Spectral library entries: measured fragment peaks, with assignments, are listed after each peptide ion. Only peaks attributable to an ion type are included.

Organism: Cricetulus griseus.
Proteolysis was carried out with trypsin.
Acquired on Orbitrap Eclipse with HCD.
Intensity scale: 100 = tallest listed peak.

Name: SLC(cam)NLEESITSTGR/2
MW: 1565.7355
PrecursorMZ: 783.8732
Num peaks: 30
173.128 37 a2+
175.119 7 y1+
201.123 17 b2+
232.141 8 y2+
275.081 26 int C(cam)N
333.188 10 y3+
361.153 11 b3+
388.163 17 int LC(cam)N
420.219 22 y4+
458.170 4 b4-NH3+
475.193 11 b4+
521.266 36 y5+
560.286 4 a5+
571.257 11 b5-NH3+
588.280 15 b5+
634.350 14 y6+
674.813 4 y12-H2O++
683.815 11 y12++
700.297 4 b6-NH3+
721.383 50 y7+
774.863 4 precursor-H2O++
775.363 6 precursor-NH3++
832.409 7 y8-H2O+
850.423 62 y8+
961.450 12 y9-H2O+
979.466 100 y9+
1092.550 39 y10+
1189.566 8 y11-NH3+
1206.598 44 y11+
1366.619 22 y12+
How sure: 0.99

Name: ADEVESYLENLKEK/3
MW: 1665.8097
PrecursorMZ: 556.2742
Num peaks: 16
159.076 91 a2+
187.070 100 b2+
316.113 25 b3+
437.253 23 y7++
562.302 51 y9++
617.820 34 y10-H2O++
626.824 44 y10++
627.324 52 y10++ 13C
676.357 38 y11++
732.367 19 y12-NH3++
740.894 44 y12++
760.424 40 y6+
873.495 39 y7+
1036.574 17 y8+
1123.597 38 y9+
1252.628 18 y10+
How sure: 0.99

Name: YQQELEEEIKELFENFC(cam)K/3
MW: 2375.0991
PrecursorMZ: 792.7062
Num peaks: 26
215.139 13 int EL-CO
243.134 22 int EL
264.133 10 a2+
275.102 38 b2-NH3+
292.129 100 b2+
307.143 37 y2+
454.214 14 y3+
501.222 12 int ELEE
568.252 25 y4+
607.798 14 y9++
664.332 13 y10++
697.293 21 y5+
844.363 54 y6+
848.893 10 y13-H2O++
857.902 26 y13++
914.447 37 y14++
957.442 29 y7+
978.963 47 y15++
1033.994 19 y16-H2O++
1034.487 88 y16-NH3++
1043.001 64 y16++
1069.471 10 y8-NH3+
1086.481 58 y8+
1098.507 30 y17-NH3++
1214.590 39 y9+
1327.677 20 y10+
How sure: 0.99

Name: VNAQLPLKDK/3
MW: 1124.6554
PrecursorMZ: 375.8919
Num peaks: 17
129.102 100 y1-H2O+
130.086 18 y1-NH3+
147.113 24 y1+
197.092 11 b2-NH3+
214.119 9 b2+
262.138 12 y2+
314.145 19 int NAQ
390.233 13 y3+
412.747 9 y7-NH3++
456.779 10 y8++
503.321 10 y4+
505.286 13 y9-NH3++
513.805 13 y9++
600.368 81 y5+
713.446 25 y6+
824.478 8 y7-NH3+
841.506 11 y7+
How sure: 0.99

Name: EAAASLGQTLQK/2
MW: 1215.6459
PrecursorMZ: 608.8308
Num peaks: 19
129.102 56 y1-H2O+
130.085 13 y1-NH3+
147.112 39 y1+
173.091 27 a2+
183.076 18 b2-H2O+
201.087 32 b2+
254.111 22 b3-H2O+
258.143 12 y2-NH3+
272.124 26 b3+
275.171 15 y2+
325.148 13 b4-H2O+
388.252 11 y3+
412.178 12 b5-H2O+
489.307 15 y4+
674.381 100 y6+
787.468 41 y7+
874.498 77 y8+
945.536 36 y9+
1016.563 30 y10+
How sure: 0.99

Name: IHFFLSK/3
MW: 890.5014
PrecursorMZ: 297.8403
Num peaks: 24
101.107 6 imm K
110.071 22 imm H
120.080 100 imm F
129.102 66 y1-H2O+
130.086 24 y1-NH3+
147.112 40 y1+
174.119 3 y3++
201.122 3 int LS
216.134 16 y2-H2O+
217.118 4 y2-NH3+
223.155 4 a2+
234.145 85 y2+
251.150 61 b2+
257.139 5 int HF-CO
285.133 14 int HF
329.219 4 y3-H2O+
347.229 20 y3+
380.209 5 b3-H2O+
389.712 10 y6++
398.218 88 b3+
432.203 5 int HFF
517.292 8 a4+
545.283 17 b4+
641.367 4 y5+
How sure: 0.99